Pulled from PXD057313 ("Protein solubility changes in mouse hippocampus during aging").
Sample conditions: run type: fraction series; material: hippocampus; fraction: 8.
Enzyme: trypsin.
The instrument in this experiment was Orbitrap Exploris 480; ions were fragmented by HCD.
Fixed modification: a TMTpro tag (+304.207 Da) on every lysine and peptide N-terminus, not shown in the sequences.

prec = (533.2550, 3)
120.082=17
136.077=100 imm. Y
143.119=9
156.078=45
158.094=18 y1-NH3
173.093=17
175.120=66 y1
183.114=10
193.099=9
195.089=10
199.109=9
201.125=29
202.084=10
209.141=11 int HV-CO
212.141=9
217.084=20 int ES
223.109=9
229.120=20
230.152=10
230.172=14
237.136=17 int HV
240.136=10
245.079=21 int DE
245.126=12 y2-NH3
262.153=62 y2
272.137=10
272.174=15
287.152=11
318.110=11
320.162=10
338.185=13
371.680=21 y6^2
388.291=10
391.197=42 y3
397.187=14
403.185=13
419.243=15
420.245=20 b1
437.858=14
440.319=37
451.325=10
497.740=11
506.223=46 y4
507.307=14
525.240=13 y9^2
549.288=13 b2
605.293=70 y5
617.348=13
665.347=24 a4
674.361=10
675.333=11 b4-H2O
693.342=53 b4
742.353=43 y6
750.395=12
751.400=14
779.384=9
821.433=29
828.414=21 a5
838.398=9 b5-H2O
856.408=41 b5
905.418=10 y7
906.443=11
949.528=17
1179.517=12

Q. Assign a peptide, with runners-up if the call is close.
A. DEGSYHVDESR (confidence 0.99)

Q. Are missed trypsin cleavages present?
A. The peptide contains none.

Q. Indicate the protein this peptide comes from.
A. Neurexin-1 (Nrxn1, Q9CS84), residues 1466 to 1476.

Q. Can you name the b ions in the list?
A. b1, b2, b4 and b5.